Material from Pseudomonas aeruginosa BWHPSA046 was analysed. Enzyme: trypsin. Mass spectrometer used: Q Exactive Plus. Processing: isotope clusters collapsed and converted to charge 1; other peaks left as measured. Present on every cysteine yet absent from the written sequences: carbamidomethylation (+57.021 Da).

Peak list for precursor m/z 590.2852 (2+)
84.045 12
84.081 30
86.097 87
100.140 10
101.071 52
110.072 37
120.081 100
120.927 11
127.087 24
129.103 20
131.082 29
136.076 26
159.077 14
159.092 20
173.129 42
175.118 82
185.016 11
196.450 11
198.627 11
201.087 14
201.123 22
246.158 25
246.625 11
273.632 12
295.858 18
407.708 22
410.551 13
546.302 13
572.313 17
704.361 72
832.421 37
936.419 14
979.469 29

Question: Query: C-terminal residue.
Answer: Arginine (R)

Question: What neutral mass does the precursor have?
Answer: It comes to 1178.556 Da, via (m/z − 1.00728) × 2.

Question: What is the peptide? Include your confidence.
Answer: {"EAFQLESEAR": "99%"}

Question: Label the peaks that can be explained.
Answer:
- 175.118: y1
- 246.158: y2
- 704.361: y6
- 832.421: y7
- 201.087: b2
- 407.708: y7-18^2
- 84.045: imm E-18
- 86.097: imm L/I
- 101.071: imm Q
- 120.081: imm F